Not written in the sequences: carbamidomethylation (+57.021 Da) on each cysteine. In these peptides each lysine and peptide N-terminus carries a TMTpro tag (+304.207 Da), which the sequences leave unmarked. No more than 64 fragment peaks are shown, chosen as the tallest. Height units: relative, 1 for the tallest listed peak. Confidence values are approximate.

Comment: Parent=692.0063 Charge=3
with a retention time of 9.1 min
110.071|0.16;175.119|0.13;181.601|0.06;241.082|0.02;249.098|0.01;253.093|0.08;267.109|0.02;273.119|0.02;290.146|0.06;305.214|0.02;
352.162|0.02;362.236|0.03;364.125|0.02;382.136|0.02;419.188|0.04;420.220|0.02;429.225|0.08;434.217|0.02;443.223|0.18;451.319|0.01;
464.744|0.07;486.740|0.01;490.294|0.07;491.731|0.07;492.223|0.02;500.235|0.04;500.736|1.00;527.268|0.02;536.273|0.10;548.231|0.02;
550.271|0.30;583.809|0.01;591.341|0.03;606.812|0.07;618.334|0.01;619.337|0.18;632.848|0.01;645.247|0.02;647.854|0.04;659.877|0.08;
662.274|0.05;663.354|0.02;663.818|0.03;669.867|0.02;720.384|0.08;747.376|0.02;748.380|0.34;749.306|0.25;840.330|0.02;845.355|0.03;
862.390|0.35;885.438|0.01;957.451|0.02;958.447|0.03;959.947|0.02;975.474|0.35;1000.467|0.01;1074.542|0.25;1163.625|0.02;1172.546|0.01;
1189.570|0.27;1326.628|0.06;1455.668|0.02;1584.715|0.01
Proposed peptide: GQEEHDVLLSNEEDR
Probability: 99%
PTMs: only the fixed ones
Formula: C79[13C]7H137N23[15N]2O34
Theoretical neutral mass: 2072.9935 Da
Bond coverage: 14 of 14
Source protein: Testin (Tes, Q921W7)
Location: 47-61
Stretches of unproven order: none
Identified fragments:
mz,ion
175.119,y1
290.146,y2
419.188,y3
548.231,y4
662.274,y5
749.306,y6
862.390,y7
975.474,y8
1074.542,y9
1189.570,y10
1326.628,y11
663.818,y11++
1455.668,y12
1584.715,y13
362.236,b1
490.294,b2
619.337,b3
748.380,b4
885.438,b5
443.223,b5++
1000.467,b6
500.736,b6++
550.271,b7++
606.812,b8++
663.354,b9++
273.119,y2-NH3
645.247,y5-NH3
958.447,y8-NH3
1172.546,y10-NH3
434.217,b5-H2O++
491.731,b6-H2O++
492.223,b6-NH3++
591.341,a3
720.384,a4
249.098,int. EH-H2O
253.093,int. HD
267.109,int. EH
352.162,int. HDV
364.125,int. EHD-H2O
382.136,int. EHD
110.071,immonium H
305.214,cleaved tag

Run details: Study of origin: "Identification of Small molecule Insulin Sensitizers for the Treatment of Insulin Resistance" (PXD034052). The sample was prepared from Mus musculus. Sample details: multiplex: pooled TMTpro-16plex channels of mixed experimental conditions. Digest: trypsin. Mass spectrometer: Orbitrap Eclipse. Fragmentation method: HCD.